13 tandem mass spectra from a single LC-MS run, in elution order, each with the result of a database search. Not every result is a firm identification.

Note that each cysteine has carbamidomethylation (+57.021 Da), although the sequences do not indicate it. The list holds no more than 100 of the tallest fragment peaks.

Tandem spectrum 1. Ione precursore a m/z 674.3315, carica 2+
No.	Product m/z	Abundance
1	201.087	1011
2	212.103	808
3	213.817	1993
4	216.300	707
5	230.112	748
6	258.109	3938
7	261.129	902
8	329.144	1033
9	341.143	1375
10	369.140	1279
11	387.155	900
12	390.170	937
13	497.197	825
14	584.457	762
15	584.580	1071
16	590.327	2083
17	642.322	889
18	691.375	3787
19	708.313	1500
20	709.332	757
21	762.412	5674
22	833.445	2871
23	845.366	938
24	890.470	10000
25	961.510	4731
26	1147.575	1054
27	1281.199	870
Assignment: EAGEAGAATSK[+72.0211]QR
Confidence: good, 90%
Not ruled out: none found
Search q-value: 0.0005
Identified fragments: y8 (890.470); y6 (762.412); y9 (961.510); b3 (258.109); y5 (691.375); y7 (833.445); y4 (590.327); b4-H2O (369.140); y11 (1147.575); internal-AGEA (329.144); b2 (201.087); b10 (845.366); b4 (387.155); b6-H2O (497.197); a3 (230.112)

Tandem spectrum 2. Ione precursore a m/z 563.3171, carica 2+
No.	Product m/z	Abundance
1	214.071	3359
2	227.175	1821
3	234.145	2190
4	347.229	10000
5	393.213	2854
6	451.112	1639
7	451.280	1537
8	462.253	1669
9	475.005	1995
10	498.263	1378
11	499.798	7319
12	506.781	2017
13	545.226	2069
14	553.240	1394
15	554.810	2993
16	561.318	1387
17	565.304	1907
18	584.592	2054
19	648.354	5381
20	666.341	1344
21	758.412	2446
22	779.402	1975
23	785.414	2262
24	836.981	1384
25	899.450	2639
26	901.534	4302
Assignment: ILNHSVDK[+72.0211]K
Confidence: fair, 70%
Not ruled out: IINHSVDK[+72.0211]K [speculative, 20%]
Leucine and isoleucine cannot be told apart here.
Identified fragments for the leading candidate: y2 (347.229); y5 (648.354); p-NH3 2+ (554.810); y6 2+ (393.213); y7 (899.450); y6 (785.414); y8 2+ (506.781); b7 (779.402); b5 (565.304); b2 (227.175); y3 (462.253); y4 (561.318); y8-NH3 2+ (498.263)

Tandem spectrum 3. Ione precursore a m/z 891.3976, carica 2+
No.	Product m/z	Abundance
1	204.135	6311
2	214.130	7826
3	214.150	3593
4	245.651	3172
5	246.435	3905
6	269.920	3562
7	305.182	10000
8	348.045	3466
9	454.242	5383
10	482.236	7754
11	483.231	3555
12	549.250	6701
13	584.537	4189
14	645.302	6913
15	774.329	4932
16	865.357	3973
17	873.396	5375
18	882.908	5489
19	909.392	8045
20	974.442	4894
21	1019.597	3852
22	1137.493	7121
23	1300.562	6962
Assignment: SK[+72.0211]GHYEVTGSDDETGK
Confidence: good, 85%
Not ruled out: none found
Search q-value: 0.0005
Identified fragments: y3 (305.182); y9 (909.392); b4 (482.236); y11 (1137.493); y12 (1300.562); b5 (645.302); y5 (549.250); y2 (204.135); a4 (454.242); b7 (873.396); b6 (774.329); b8 (974.442)

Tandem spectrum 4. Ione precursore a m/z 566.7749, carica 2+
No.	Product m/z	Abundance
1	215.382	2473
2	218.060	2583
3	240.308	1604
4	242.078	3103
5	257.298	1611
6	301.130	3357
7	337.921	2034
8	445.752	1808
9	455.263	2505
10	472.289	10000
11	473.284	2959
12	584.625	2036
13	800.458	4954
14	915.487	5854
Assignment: GCDGGTIPK[+72.0211]R
Confidence: tentative, 40%
Not ruled out: none found
Identified fragments: y3 (472.289); y8 (915.487); y7 (800.458); b2 (218.060); y3-NH3 (455.263)

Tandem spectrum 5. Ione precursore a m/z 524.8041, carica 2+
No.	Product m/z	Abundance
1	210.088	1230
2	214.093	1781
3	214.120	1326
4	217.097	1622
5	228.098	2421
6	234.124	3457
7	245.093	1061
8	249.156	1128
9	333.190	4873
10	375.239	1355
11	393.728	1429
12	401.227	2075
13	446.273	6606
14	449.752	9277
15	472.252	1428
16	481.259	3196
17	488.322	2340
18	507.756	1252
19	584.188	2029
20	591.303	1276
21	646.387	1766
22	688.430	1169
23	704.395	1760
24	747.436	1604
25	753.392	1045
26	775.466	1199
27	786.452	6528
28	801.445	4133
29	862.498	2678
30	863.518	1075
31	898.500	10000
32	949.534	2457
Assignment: VSSSK[+72.0211]ISLR
Confidence: tentative, 40%
Not ruled out: none found
Identified fragments: y7 (862.498); y8 (949.534); y4 (488.322); y3 (375.239); y6 (775.466); y5 (688.430)

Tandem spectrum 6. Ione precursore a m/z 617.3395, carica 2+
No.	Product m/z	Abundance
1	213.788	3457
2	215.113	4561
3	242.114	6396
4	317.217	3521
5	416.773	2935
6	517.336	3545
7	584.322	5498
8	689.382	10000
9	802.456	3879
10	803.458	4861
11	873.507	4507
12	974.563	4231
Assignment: TSATALGDK[+72.0211]GLK
Confidence: good, 85%
Not ruled out: none found
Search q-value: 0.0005
Identified fragments: y6 (689.382); b3-H2O (242.114); y8 (873.507); y9 (974.563); y7 (802.456); y4 (517.336); y3 (317.217)

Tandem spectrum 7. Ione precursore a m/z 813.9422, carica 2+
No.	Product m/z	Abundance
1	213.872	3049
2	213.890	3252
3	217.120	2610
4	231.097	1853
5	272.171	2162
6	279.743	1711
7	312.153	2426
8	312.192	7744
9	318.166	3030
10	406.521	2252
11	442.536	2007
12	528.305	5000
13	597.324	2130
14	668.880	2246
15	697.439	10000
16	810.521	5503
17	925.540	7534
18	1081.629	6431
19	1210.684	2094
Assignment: SDITEGVDIPK[+72.0211]KPR
Confidence: speculative, 20%
Not ruled out: SDITEGVDIPKK[+72.0211]PR [speculative, 20%]
The site of the modification is ambiguous.
Identified fragments for the leading candidate: y5 (697.439); y7 (925.540); y9 (1081.629); y6 (810.521); y2 (272.171); y10-NH3 2+ (597.324); y10 (1210.684); internal-TE (231.097)

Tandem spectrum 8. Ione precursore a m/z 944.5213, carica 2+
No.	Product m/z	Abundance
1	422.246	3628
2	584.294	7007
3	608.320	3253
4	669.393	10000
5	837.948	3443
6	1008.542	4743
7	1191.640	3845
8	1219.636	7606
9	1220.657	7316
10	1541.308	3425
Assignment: GRPPAEK[+72.0211]LSPNPPNLTK
Confidence: speculative, 30%
Not ruled out: none found
Identified fragments: y6 (669.393); b11 (1219.636); b9 (1008.542); a11 (1191.640); internal-RPPA (422.246); y15 2+ (837.948); b6 (608.320)

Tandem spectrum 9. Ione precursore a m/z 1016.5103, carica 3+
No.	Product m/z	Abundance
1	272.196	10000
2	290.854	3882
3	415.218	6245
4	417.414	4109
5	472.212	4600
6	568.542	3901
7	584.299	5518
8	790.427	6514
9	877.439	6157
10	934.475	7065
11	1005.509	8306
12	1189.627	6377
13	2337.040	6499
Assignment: K[+72.0211]VDEGAGDSAAVASGGAQTLALAGSPAPSGHPK selected as M+1
Confidence: tentative, 40%
Not ruled out: none found
Identified fragments: a2 (272.196); y11 (1005.509); y10 (934.475); y8 (790.427); y13 (1189.627); b3 (415.218); y9 (877.439)

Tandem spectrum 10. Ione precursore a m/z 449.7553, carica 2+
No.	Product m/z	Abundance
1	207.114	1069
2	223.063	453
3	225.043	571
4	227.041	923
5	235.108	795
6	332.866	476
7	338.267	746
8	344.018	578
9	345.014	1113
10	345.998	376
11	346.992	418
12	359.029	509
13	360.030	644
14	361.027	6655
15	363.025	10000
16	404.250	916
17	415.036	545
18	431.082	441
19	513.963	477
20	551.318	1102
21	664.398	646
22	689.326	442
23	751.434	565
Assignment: FSLFGK[+72.0211]K
Confidence: good, 85%
Not ruled out: none found
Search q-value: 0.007
Identified fragments: y4 (551.318); a2 (207.114); y3 (404.250); b2 (235.108); y5 (664.398); y6 (751.434)

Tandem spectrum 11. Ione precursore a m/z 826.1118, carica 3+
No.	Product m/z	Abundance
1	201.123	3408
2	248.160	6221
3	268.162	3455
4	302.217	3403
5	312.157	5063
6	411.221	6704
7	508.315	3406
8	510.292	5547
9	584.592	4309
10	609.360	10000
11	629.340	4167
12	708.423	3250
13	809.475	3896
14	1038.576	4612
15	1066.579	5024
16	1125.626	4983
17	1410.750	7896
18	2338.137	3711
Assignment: VVVDPVVTEQPSTSSAAK[+72.0211]TFITK
Confidence: tentative, 40%
Not ruled out: none found
Identified fragments: b6 (609.360); y13 (1410.750); internal-VVDP (411.221); y2 (248.160); b5 (510.292); internal-VDP (312.157); b10 (1066.579); y10 (1125.626); y9 (1038.576); b8 (809.475); internal-VT (201.123); y4 (508.315); b7 (708.423)

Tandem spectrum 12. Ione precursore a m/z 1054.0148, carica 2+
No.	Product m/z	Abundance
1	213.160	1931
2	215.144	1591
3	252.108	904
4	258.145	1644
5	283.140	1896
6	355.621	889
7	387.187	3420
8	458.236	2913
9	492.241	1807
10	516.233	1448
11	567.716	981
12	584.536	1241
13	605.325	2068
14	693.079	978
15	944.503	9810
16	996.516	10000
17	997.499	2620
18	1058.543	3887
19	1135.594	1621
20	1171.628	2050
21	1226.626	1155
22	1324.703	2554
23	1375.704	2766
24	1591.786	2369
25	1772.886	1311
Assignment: K[+72.0211]GEESEGFLNPELLETSR
Confidence: good, 90%
Not ruled out: none found
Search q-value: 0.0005
Identified fragments: y8 (944.503); y9 (1058.543); b3 (387.187); y12 (1375.704); y14 (1591.786); y5 (605.325); y10 (1171.628); y4 (492.241); b2 (258.145); b4 (516.233)

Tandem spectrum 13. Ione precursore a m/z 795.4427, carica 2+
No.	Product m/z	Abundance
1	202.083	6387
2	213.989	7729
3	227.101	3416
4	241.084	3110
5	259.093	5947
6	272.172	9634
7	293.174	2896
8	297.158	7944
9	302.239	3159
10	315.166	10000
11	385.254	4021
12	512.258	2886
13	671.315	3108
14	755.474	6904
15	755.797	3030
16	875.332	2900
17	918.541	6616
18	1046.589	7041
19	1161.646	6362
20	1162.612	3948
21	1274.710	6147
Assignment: NSILDQYGK[+72.0211]ILPR selected as M+1
Confidence: good, 90%
Not ruled out: none found
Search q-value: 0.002
Identified fragments: b3 (315.166); y2 (272.172); b3-H2O (297.158); y8 (1046.589); y6 (755.474); y7 (918.541); b2 (202.083); y10 (1274.710); y3 (385.254)

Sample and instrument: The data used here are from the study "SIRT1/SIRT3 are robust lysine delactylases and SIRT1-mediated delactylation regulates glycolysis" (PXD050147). The sample was prepared from Homo sapiens. HepG2 cell lysates were digested in solution with trypsin. Peptides were enriched with pan anti-Kla or pan anti-Kac antibody beads in NETN buffer, eluted with 0.1% TFA, and analysed label-free on a Q Exactive HF. Sample details: strain: HepG2; material: cells; health: hepatoblastoma; genotype: wild type; extract: lysine lactylation peptide enrichment (pan anti-Kla). Protein digestion was performed with trypsin. Acquisition: HCD on Q Exactive HF.